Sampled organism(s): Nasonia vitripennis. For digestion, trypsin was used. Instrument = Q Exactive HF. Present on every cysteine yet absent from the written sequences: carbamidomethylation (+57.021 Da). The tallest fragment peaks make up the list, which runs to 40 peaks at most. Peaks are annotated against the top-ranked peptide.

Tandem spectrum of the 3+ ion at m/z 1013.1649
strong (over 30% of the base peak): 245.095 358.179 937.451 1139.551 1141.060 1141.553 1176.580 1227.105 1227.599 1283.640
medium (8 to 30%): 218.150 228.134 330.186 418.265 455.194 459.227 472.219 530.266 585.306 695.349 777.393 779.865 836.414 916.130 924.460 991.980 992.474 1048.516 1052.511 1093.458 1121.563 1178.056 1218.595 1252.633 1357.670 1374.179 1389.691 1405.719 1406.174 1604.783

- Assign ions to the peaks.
  218.150 is y2 +AK | 418.265 is y4 +SL | 777.393 is y7 +CAQ | 924.460 is y8 +F | 1052.511 is y9 +Q | 1139.551 is y10 +S | 1252.633 is y11 +I | 1389.691 is y12 +H | 695.349 is y12^2+ | 1604.783 is y14 +SQ | 991.980 is y17^2+ +NTY | 1048.516 is y18^2+ +I | 1141.060 is y20^2+ +GQ | 1176.580 is y21^2+ +A | 1227.105 is y22^2+ +T | 1283.640 is y23^2+ +I | 937.451 is y25^3+ +PM[Oxidation] | 228.134 is b2 +LN | 472.219 is b4 +PM[Oxidation] | 585.306 is b5 +I | 455.194 is b4-NH3 | 245.095 is internal-PM[Oxidation] | 358.179 is internal-PM[Oxidation]I | 459.227 is internal-PM[Oxidation]IT | 530.266 is internal-PM[Oxidation]ITA | 992.474 is y17^2+ 13C | 1141.553 is y20^2+ 13C | 1227.599 is y22^2+ 13C

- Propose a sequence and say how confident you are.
  LNPM[Oxidation]ITAGQINTYSQHISQFCAQSLAK 0.99